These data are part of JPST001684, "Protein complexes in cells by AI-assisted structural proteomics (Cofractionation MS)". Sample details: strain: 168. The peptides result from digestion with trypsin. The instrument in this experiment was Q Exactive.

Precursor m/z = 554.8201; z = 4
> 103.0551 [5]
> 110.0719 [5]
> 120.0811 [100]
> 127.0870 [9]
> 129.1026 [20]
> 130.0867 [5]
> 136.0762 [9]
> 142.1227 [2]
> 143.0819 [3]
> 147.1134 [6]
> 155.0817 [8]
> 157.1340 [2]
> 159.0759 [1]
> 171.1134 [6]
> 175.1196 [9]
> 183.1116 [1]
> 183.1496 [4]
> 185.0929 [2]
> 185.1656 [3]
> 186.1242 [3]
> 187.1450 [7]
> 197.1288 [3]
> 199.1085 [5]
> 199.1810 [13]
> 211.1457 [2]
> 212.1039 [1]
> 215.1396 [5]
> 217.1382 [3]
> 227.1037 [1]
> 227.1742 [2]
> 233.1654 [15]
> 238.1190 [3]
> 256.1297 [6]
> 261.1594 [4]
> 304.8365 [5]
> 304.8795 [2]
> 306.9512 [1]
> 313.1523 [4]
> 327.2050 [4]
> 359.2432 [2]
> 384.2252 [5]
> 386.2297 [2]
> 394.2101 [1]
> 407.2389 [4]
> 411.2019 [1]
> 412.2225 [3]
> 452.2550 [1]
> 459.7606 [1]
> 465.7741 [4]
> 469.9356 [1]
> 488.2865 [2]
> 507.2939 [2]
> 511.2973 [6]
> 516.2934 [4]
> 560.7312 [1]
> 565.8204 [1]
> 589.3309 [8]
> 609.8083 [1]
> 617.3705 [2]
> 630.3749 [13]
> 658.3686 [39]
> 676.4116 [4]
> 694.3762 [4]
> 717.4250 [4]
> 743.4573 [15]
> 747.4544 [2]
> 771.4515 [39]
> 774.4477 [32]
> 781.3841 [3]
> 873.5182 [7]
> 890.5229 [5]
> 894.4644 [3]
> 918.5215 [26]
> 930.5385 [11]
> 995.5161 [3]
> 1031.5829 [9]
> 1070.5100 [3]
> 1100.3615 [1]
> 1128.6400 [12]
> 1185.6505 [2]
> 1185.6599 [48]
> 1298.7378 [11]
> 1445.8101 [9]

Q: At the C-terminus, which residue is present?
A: That is arginine (R).

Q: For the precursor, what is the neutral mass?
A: 2215.251 Da = 4 × (m/z − 1.00728).

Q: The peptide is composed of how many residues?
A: Peptide length = 21 residues.

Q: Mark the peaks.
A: 120.0811 is immonium F, 658.3686 is b6, 771.4515 is b7, 774.4477 is y7, 918.5215 is b8, 233.1654 is internal FI-CO, 743.4573 is a7, 630.3749 is a6, 1128.6400 is y11, 930.5385 is y9, 1298.7378 is y13, 127.0870 is internal GP-CO, 1445.8101 is y14, 175.1196 is y1, 1031.5829 is y10, 589.3309 is y5, 155.0817 is internal GP, 873.5182 is y8, 511.2973 is b5, 171.1134 is internal IG, 256.1297 is internal GPT, 890.5229 is a8, 199.1085 is internal PT, 261.1594 is internal FI, 516.2934 is y10^2, 717.4250 is y6, 465.7741 is y9^2, 407.2389 is b4-NH3, 313.1523 is internal GPTG, 183.1496 is internal PI-CO, 238.1190 is internal GPT-H2O, 186.1242 is internal GK, 412.2225 is internal PTGVG, 488.2865 is y4, 211.1457 is internal PI, 359.2432 is y3, 507.2939 is b9-H2O^2, 386.2297 is b7^2, 159.0759 is internal TG, 459.7606 is b8^2

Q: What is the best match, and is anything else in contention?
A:
#1 RPIGSFIFLGPTGVGKTELAR (0.99)